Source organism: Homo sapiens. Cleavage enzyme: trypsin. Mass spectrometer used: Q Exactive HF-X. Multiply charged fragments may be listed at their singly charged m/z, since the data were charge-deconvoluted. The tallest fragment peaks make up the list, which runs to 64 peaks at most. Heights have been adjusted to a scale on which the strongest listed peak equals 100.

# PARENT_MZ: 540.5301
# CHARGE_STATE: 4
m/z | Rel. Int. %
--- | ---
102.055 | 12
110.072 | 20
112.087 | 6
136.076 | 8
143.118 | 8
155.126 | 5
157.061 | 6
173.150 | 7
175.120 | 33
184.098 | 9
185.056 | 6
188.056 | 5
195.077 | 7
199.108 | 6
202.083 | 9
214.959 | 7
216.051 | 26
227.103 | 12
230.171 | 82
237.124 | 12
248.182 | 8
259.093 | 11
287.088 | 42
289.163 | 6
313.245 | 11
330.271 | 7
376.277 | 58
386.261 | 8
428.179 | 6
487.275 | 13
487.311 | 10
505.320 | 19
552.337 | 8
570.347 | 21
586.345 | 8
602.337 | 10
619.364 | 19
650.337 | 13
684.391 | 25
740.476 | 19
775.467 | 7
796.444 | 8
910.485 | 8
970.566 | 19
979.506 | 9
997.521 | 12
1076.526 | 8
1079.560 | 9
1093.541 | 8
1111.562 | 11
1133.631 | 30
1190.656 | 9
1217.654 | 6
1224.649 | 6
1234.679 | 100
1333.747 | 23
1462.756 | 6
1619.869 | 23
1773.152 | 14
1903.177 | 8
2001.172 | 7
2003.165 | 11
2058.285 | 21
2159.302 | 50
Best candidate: NPK[+229.1629]DPESNINSDNEK[+229.1629] (0.99)
Modifications: a TMT 6/10/11-plex tag on K3 and a TMT 6/10/11-plex tag on K15 | Monoisotopic mass: 2158.0908 Da | Mass error: +0.2 ppm | Explained intensity: 32% | Backbone bonds with an ion: 8 of 14 | Taxon: Homo sapiens | Neutral mass: 2158.091 Da | Stretches of unproven order: N1-D4, P5-E6, N10-D12
Ion assignments: Imm-E at 102.055, b2-17 at 195.077, cleaved tag at 230.171, y1 at 376.277, internal PESN at 428.179, y2-18 at 487.311, y2 at 505.320, b3-17 at 552.337, internal PK[+229.1629]D at 570.347, y3-17 at 602.337, y3 at 619.364, b4 at 684.391, internal PK[+229.1629]DPE at 796.444, b6 at 910.485, b7-18 at 979.506, b7 at 997.521, b8 at 1111.562, b9 at 1224.649